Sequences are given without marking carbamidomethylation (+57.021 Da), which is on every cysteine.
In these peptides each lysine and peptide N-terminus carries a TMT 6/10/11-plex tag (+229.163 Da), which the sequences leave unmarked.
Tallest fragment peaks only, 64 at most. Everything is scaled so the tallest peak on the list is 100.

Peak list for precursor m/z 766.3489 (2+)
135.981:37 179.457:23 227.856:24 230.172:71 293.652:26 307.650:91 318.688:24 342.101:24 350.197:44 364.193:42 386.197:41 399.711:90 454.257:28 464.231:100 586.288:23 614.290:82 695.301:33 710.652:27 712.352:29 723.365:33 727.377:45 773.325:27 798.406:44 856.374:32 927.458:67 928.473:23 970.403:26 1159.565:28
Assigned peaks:
454.257  b2+
614.290  b3+
727.377  b4+
798.406  b5+
399.711  b5++
927.458  b6+
464.231  b6++
586.288  a3+
230.172  cleaved tag
Assignment: SHCIAEVENDE - 98%
PTMs: only the fixed ones | Monoisotopic mass: 1530.6823 Da | Explained intensity: 46% | Neutral mass: 1530.683 Da | Specificity: one end was not made by the enzyme | Order taken from the database: S1-H2, V7-E11

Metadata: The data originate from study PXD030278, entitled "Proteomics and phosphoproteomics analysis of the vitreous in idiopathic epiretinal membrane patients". This sample is of Homo sapiens origin. Experimental condition: material: vitreous humor. Proteolysis: trypsin. Instrument and fragmentation method: Orbitrap Exploris 480, HCD.